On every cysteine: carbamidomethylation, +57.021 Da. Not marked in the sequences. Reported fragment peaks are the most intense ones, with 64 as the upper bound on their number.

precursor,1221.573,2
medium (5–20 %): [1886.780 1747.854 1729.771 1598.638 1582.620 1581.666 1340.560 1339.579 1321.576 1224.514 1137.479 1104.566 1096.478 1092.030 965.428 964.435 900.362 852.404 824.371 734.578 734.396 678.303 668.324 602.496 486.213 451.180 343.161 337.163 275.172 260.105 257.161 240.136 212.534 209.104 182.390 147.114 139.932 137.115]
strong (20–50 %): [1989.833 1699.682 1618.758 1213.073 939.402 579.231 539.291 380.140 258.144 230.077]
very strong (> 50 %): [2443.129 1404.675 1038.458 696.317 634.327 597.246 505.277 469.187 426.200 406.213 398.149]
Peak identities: {"y1 +K": 147.11, "y2 +Q": 275.17, "y3 +M": 406.21, "y4 +V": 505.28, "y5 +E": 634.33, "y12": 1404.68, "y14 +DV": 1618.76, "b3 +EMH": 398.15, "b4 +A": 469.19, "b5 +Q": 597.25, "b6 +V": 696.32, "b7 +Q": 824.37, "b8 +D": 939.40, "b9 +V": 1038.46, "b11 +GE": 1224.51, "b12 +D": 1339.58, "b14 +LE": 1581.67, "y2-18": 257.16, "y2-17": 258.14, "y15-17": 1729.77, "b3-18": 380.14, "b4-18": 451.18, "b5-18": 579.23, "b6-18": 678.30, "a6": 668.32, "parent-17^2": 1213.07, "internal HA": 209.10, "internal MQ": 260.11, "internal HAQ": 337.16, "internal VQD": 343.16}
Peptide: EMHAQVQDVGEDLEQVEVMQK
Reliability: 0.99
Elemental formula: C101H164N28O38S2
Monoisotopic mass: 2441.1203 Da
Explained intensity: 65%
Backbone bonds with an ion: 15 of 20
Neutral mass: 2441.131 Da

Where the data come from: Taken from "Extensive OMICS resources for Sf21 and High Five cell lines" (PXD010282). Species listed for the study: Spodoptera frugiperda and Trichoplusia ni. Sample details: strain: High Five; material: cells; extract: tryptic peptides, high pH reversed-phase prefractionated; method: MaxQuant Andromeda peak list, HCD FTMS. Digestion of the proteins employed trypsin. Fragments with a clear isotope pattern were recalculated as singly charged ions.